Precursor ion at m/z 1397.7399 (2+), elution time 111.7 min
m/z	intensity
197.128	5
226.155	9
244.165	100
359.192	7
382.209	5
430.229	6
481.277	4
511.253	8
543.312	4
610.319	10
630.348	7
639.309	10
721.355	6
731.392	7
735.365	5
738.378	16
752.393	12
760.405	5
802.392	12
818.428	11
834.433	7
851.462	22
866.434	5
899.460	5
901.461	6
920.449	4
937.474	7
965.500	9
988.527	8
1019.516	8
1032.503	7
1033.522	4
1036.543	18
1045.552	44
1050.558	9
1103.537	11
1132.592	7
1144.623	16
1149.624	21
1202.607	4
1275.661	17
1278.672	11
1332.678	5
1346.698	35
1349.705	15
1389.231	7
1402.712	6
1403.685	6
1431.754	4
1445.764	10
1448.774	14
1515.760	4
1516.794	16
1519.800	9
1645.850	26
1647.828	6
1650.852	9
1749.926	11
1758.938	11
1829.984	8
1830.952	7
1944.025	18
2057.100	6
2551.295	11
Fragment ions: 244.165 (y2); 359.192 (y3); 430.229 (y4); 543.312 (y5); 630.348 (y6); 731.392 (y7); 818.428 (y8); 988.527 (y10); 1045.552 (y11); 1144.623 (y12); 1275.661 (y13); 1346.698 (y14); 1445.764 (y15); 1516.794 (y16); 1645.850 (y17); 1758.938 (y18); 1829.984 (y19); 1944.025 (y20); 2057.100 (y21); 197.128 (b2); 481.277 (b5); 610.319 (b6); 738.378 (b7); 851.462 (b8); 965.500 (b9); 1036.543 (b10); 1149.624 (b11); 1278.672 (b12); 1349.705 (b13); 1448.774 (b14); 1519.800 (b15); 1650.852 (b16); 1749.926 (b17); 2551.295 (b26); 226.155 (y2-H2O); 721.355 (b7-NH3); 834.433 (b8-NH3); 1019.516 (b10-NH3); 1132.592 (b11-NH3); 1332.678 (b13-NH3); 1431.754 (b14-NH3); 1389.231 (prec-NH3 2+); 382.209 (PLGN internal); 511.253 (PLGNE internal); 639.309 (PLGNEQ internal)
Sequence: VPLGNEQINAIEAVAMVGGLSTSLADPK - 95%
Chemical formula: C121H204N32O41S; Calculated monoisotopic mass: 2793.4582 Da; Precursor error: +2.5 ppm; Matched intensity: 83%; Bonds covered: 22 of 27; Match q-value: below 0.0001; Protein's organism: Paracoccus denitrificans; Precursor neutral mass: 2793.465 Da

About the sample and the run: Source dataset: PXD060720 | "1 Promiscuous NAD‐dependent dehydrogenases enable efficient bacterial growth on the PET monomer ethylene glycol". The sample under study is from Paracoccus denitrificans SD1. Sample conditions: material: cells. Proteolytic enzyme: trypsin. Fragmentation by HCD; spectra measured on Orbitrap Exploris 480.